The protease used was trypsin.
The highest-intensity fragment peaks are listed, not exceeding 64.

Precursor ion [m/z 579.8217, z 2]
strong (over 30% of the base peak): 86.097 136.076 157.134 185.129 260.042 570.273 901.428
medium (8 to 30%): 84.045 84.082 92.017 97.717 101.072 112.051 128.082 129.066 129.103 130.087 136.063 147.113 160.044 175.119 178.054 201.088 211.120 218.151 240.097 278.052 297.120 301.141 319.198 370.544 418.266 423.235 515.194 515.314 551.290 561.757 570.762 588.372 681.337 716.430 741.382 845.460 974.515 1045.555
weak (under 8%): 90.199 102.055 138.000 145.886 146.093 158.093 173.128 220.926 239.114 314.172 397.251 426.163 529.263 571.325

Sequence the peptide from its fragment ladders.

The precursor ion at m/z 579.8217 carries charge 2+, so its neutral mass is 1157.629 Da.

The y ions, taken from the C-terminus, build up from water plus a proton (19.018):
y1 147.113: +128.095 = K
y2 218.151: +71.038 = A
y3 319.198: +101.047 = T
y4 418.266: +99.068 = V
y6 588.372: +170.106 = a gap, perhaps A + V, or G + L/I
y7 716.430: +128.058 = Q
y9 974.515: +258.085 = tentatively E + E
y10 1045.555: +71.040 = A
The whole peptide (MH+) lies 113.08 above the last y ion, matching L/I

b ions in order from the N-terminus, measured from a proton (1.007):
b2 185.129: +184.122 = a gap, perhaps A + L/I
b3 314.172: +129.043 = E
b(n) 741.382: +427.210 = an unassigned stretch

Given the precursor mass, the b ion at 314.172 and the y ion at 716.430 break bonds that are 129.04 apart: E

Partial sequence: LAEEQ<170.106>VTAK. Each L may be isoleucine.

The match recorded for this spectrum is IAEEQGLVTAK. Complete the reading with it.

170.106: GL, 170.106 by calculation
The whole peptide comes to 1157.629 Da, against 1157.629 measured.

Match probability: 0.99
Assigned peaks: y1 = 147.113, y2 = 218.151, y3 = 319.198, y4 = 418.266, y6 = 588.372, y7 = 716.430, y8^2 = 423.235, y9 = 974.515, y10 = 1045.555, b2 = 185.129, b3 = 314.172, b7 = 741.382, y1-H2O = 129.103, y1-NH3 = 130.087, a2 = 157.134, E-H2O immonium = 84.045, K-NH3 immonium = 84.082, L/I immonium = 86.097, Q immonium = 101.072, E immonium = 102.055